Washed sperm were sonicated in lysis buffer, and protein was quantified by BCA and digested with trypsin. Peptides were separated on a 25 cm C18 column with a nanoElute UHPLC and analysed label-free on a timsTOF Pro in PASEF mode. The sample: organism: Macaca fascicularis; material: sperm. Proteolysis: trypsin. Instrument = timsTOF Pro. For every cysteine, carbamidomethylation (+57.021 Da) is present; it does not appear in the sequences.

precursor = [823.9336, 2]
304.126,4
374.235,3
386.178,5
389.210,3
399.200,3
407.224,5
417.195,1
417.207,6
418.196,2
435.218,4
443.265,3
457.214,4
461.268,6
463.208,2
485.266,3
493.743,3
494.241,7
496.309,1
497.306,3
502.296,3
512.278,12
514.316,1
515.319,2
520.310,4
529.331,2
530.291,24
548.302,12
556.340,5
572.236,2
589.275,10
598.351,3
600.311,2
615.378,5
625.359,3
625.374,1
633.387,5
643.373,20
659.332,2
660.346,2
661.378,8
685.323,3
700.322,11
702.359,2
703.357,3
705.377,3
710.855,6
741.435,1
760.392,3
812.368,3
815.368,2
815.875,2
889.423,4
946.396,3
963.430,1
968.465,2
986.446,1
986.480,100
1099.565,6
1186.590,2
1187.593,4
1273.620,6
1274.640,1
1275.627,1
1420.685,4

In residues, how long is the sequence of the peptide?
Its length is 14 residues.

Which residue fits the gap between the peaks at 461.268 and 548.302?
The difference is 87.034, which corresponds to serine (S), residue mass 87.032.

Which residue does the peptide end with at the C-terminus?
R (arginine).

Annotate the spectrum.
  418.20 y3
  659.33 y5
  760.39 y6
  889.42 y7
  986.48 y8
  493.74 y8^2
  1099.57 y9
  1186.59 y10
  1273.62 y11
  1420.69 y12
  710.86 y12^2
  374.24 b3
  461.27 b4
  548.30 b5
  661.38 b6
  968.47 y8-H2O
  443.27 b4-H2O
  530.29 b5-H2O
  643.37 b6-H2O
  520.31 a5
  633.39 a6
  435.22 internal IFSS

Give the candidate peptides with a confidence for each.
LIFSSIPETQIQDR
ID confidence: 99%

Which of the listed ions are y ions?
y3, y5, y6, y7, y8, y9, y10, y11 and y12.

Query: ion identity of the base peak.
The peak at m/z 986.480 is y8: the last 8 residues (PETQIQDR), charge 1+.

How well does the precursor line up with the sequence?
That is an error of -9.0 ppm, since the calculated m/z is 823.9410.

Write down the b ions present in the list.
b3, b4, b5 and b6.